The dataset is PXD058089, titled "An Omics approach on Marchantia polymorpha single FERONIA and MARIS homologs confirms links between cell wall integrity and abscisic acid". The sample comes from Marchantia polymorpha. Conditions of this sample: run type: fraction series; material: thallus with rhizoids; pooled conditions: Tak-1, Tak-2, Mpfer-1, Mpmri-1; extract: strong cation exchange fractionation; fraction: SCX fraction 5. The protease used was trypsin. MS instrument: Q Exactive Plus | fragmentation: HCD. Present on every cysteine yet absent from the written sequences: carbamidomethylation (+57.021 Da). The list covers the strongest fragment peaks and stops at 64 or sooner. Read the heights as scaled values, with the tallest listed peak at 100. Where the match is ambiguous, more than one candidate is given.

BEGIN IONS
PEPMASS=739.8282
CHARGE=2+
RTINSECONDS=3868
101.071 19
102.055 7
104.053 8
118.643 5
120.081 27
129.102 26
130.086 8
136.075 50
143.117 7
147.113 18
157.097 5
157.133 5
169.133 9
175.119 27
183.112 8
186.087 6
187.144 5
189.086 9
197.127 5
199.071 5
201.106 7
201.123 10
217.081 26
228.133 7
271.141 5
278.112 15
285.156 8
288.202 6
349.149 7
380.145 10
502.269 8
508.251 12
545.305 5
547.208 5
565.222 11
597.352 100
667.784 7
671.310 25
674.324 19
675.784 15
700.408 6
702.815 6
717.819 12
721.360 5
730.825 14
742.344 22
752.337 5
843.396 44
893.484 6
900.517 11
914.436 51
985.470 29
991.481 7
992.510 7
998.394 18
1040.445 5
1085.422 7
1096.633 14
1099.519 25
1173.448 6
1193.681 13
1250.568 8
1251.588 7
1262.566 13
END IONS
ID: SEYNAATAYAFDR - 99%
Monoisotopic mass: 1477.6474 Da
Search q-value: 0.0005
Measured neutral mass: 1477.642 Da
Order not shown by the fragments: S1-E2, A10-D12
Labelled peaks: [(175.12, "y1"), (508.25, "y4"), (671.31, "y5"), (742.34, "y6"), (843.40, "y7"), (914.44, "y8"), (985.47, "y9"), (1099.52, "y10"), (1262.57, "y11"), (217.08, "b2"), (380.15, "b3"), (565.22, "b5"), (199.07, "b2-H2O"), (547.21, "b5-H2O"), (189.09, "a2"), (730.83, "precursor-H2O 2+"), (186.09, "int(NA)"), (278.11, "int(YN)"), (349.15, "int(YNA)"), (102.06, "immonium E"), (120.08, "immonium F"), (136.08, "immonium Y")]